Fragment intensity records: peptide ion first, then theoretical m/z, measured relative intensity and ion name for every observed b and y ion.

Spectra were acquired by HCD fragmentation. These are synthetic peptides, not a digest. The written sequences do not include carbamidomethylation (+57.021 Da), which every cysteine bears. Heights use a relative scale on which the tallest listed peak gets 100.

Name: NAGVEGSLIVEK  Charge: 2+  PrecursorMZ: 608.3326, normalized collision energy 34
```text
147.113		11 [y1]
186.087		100 [b2]
243.109		55 [b3]
276.155		14 [y2]
342.177		9 [b4]
375.224		33 [y3]
471.220		1 [b5]
488.308		15 [y4]
601.392		7 [y5]
688.424		7 [y6]
745.445		37 [y7]
874.488		63 [y8]
973.556		11 [y9]
1030.578		49 [y10]
1101.615		2 [y11]
```

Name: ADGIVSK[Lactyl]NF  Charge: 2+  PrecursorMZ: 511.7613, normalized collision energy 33
```text
166.086		59 [y1]
187.071		56 [b2]
244.093		100 [b3]
280.129		45 [y2]
357.177		74 [b4]
456.245		21 [b5]
480.245		20 [y3]
567.277		14 [y4]
666.346		4 [y5]
779.430		11 [y6]
```

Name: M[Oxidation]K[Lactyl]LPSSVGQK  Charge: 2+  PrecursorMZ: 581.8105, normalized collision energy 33
```text
147.113		58 [y1]
275.171		5 [y2]
332.193		19 [y3]
348.159		47 [b2]
351.693		5 [y7++]
408.235		11 [y8++]
431.261		4 [y4]
461.243		31 [b3]
518.293		10 [y5]
605.325		7 [y6]
702.378		100 [y7]
815.462		44 [y8]
1015.578		11 [y9]
```

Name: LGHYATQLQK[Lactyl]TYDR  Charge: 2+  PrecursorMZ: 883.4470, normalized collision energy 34
```text
175.119		50 [y1]
290.146		7 [y2]
308.172		89 [b3]
453.209		8 [y3]
471.235		13 [b4]
542.272		8 [b5]
554.257		9 [y4]
643.320		6 [b6]
754.373		16 [y5]
771.378		6 [b7]
798.394		16 [y12++]
882.432		19 [y6]
995.516		31 [y7]
1123.574		25 [y8]
1224.622		50 [y9]
1295.659		100 [y10]
1458.722		72 [y11]
```

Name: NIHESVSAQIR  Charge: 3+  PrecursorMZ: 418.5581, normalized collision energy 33
```text
175.119		100 [y1]
228.134		15 [b2]
288.203		6 [y2]
416.262		8 [y3]
487.299		4 [y4]
494.236		5 [b4]
574.331		11 [y5]
```

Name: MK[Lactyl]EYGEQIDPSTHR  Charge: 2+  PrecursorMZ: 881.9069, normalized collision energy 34
```text
175.119		15 [y1]
312.178		4 [y2]
332.164		28 [b2]
413.226		2 [y3]
461.206		25 [b3]
597.310		100 [y5]
712.337		9 [y6]
810.334		3 [b6]
825.421		6 [y7]
953.480		8 [y8]
1082.522		4 [y9]
1139.544		18 [y10]
1302.607		15 [y11]
1431.650		17 [y12]
```

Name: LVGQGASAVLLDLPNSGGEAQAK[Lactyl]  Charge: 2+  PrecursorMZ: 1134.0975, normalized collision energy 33
```text
213.160		12 [b2]
398.240		6 [b4]
675.331		8 [y6]
684.367		11 [b8]
732.352		13 [y7]
783.436		8 [b9]
819.384		8 [y8]
933.427		6 [y9]
1030.480		100 [y10]
1143.564		41 [y11]
1258.591		44 [y12]
1371.675		38 [y13]
1484.759		35 [y14]
1583.828		16 [y15]
1741.897		11 [y17]
```